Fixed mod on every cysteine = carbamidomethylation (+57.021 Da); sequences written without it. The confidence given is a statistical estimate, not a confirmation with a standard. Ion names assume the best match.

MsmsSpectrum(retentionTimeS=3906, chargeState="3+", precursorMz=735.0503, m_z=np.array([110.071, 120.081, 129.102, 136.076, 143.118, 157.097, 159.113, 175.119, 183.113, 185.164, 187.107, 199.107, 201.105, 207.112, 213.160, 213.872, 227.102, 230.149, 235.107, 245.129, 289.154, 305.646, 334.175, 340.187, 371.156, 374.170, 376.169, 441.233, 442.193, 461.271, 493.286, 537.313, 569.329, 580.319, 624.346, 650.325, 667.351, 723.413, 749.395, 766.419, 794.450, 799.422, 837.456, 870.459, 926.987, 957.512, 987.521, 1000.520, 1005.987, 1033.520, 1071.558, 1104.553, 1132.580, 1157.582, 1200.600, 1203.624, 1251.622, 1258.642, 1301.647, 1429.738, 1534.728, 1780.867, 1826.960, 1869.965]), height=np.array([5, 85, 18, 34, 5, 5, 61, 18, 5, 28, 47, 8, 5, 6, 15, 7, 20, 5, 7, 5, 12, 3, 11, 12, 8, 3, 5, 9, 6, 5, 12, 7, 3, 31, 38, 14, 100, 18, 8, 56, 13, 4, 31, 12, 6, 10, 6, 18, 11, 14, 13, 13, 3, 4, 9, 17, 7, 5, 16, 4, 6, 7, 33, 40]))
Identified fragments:
F immonium	120.081
Y immonium	136.076
a2	159.113
y1	175.119
b2	187.107
PE-CO internal	199.107
AY-CO internal	207.112
PE internal	227.102
TK internal	230.149
AY internal	235.107
FP internal	245.129
b3	334.175
PEL internal	340.187
FPE internal	374.170
PELT internal	441.233
y3	493.286
PELTK internal	569.329
y4	580.319
y5-NH3	650.325
y5	667.351
y6-NH3	749.395
y6	766.419
y7	837.456
y8	1000.520
y9	1071.558
b10	1132.580
y10	1200.600
b11	1203.624
y11	1301.647
y12	1429.738
y16	1869.965
Rank 1: SVFPELTKTEAYAVSSFK(+43.01)R - 0.90
Mods: carbamylation on K18 | Chemical formula: C100H155N25O31 | Theoretical neutral mass: 2202.1321 Da | Mass error: -1.4 ppm | Cleavages seen: 13 of 18 | Organism: Mus musculus | Measured neutral mass: 2202.129 Da | Order taken from the database: S1-V2, P4-T7, F17-K18

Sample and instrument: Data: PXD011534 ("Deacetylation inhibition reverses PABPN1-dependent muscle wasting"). Organism of origin: Mus musculus. Protease for the digest: trypsin. What were the spectra measured on? Q Exactive.